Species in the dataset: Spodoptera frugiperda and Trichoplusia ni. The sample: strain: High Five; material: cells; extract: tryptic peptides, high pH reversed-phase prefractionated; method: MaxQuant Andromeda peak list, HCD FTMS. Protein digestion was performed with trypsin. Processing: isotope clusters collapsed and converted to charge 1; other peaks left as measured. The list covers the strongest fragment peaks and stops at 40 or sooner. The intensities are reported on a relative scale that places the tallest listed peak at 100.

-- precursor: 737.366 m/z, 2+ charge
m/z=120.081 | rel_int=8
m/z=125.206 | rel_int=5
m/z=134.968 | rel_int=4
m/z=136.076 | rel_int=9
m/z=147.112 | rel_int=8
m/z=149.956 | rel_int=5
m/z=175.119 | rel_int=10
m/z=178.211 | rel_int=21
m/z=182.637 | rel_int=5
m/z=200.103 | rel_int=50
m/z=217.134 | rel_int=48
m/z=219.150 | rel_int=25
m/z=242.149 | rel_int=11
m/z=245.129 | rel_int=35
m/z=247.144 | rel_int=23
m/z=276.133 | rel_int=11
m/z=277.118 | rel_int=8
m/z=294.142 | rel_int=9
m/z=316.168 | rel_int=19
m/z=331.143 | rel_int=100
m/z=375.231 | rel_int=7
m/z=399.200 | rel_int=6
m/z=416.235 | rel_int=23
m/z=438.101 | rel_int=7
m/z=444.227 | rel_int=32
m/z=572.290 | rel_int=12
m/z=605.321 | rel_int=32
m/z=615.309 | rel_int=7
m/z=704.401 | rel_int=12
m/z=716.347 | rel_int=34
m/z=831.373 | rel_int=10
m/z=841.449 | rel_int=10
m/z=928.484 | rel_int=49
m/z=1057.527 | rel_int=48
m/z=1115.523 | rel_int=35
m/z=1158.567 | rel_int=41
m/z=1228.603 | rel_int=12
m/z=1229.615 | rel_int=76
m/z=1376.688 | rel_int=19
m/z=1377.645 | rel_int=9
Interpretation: PFATESHVTESLR (90%)
Chemical formula: C64H100N18O22
Monoisotopic mass: 1472.7260 Da
Share of listed intensity explained: 48%
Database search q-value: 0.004
Measured neutral mass: 1472.717 Da
Peptide ends: one end was not made by the enzyme
Fragment annotation: 120.081: immonium F; 175.119: y1; 217.134: a2; 245.129: b2; 316.168: b3; 375.231: y3; 399.200: b4-H2O; 605.321: y5; 615.309: y11++; 704.401: y6; 841.449: y7; 928.484: y8; 1057.527: y9; 1158.567: y10; 1229.615: y11; 1376.688: y12